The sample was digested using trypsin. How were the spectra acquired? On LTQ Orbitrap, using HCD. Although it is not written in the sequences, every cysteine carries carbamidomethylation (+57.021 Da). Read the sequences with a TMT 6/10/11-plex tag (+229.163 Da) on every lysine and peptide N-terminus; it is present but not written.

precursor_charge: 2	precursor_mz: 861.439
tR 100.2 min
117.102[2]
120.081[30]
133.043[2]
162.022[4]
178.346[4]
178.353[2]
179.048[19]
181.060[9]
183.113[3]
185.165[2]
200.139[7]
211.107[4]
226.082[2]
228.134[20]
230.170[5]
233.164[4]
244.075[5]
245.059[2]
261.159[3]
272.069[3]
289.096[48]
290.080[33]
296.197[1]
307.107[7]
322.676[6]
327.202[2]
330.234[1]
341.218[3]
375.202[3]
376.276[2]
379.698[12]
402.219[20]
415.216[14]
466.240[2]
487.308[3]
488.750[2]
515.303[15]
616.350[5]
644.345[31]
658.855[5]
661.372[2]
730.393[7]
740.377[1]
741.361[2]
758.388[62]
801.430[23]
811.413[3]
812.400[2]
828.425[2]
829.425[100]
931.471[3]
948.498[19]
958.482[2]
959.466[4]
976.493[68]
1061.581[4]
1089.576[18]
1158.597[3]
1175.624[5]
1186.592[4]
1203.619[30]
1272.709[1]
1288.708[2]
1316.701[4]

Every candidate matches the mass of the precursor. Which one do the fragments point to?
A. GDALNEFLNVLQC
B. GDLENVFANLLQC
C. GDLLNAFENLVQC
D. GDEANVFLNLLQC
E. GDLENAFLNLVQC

E

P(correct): 0.99
Peaks accounted for:
- 179.048: y1+
- 307.107: y2+
- 402.219: b2+
- 515.303: b3+
- 644.345: b4+
- 758.388: b5+
- 829.425: b6+
- 976.493: b7+
- 1089.576: b8+
- 1203.619: b9+
- 1316.701: b10+
- 289.096: y2-H2O+
- 290.080: y2-NH3+
- 740.377: b5-H2O+
- 741.361: b5-NH3+
- 811.413: b6-H2O+
- 812.400: b6-NH3+
- 958.482: b7-H2O+
- 959.466: b7-NH3+
- 1186.592: b9-NH3+
- 487.308: a3+
- 616.350: a4+
- 730.393: a5+
- 801.430: a6+
- 948.498: a7+
- 1061.581: a8+
- 1175.624: a9+
- 1288.708: a10+
- 200.139: internal LN-CO
- 228.134: internal LN
- 233.164: internal FL-CO
- 261.159: internal FL
- 327.202: internal NLV
- 341.218: internal LNL
- 375.202: internal FLN
- 120.081: imm. F
- 133.043: imm. C(cam)
- 230.170: cleaved tag